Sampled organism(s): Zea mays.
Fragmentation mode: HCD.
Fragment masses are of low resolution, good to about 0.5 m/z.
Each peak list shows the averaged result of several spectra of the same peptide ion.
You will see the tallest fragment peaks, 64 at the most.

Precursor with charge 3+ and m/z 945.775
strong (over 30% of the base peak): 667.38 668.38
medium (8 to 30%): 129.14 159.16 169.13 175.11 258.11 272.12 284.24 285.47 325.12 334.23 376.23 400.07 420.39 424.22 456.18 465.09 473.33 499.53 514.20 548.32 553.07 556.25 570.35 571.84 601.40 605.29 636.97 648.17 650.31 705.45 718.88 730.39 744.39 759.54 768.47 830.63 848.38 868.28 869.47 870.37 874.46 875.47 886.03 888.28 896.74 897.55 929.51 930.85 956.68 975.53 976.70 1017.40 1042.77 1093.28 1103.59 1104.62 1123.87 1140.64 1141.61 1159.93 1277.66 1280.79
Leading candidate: SSPFHPPPQQPVSAAS[Phospho]PSSTTPPPSNR
Confidence: 0.95
Monoisotopic mass: 2834.3025 Da | Share of listed intensity explained: 45%
Assignments:
m/z 667.38: y6
m/z 668.38: y6 iso1
m/z 570.35: y5
m/z 473.33: y4
m/z 334.23: y6++
m/z 1103.59: b10
m/z 1140.64: y11
m/z 768.47: y7
m/z 556.25: b5
m/z 848.38: b16++
m/z 175.11: y1 or b2
m/z 376.23: y3
m/z 272.12: b3
m/z 1141.61: y11 iso1
m/z 869.47: y8
m/z 975.53: b9
m/z 424.22: b8++
m/z 650.31: b12++ or y6-NH3
m/z 976.70: b9 iso1
m/z 870.37: y8 iso1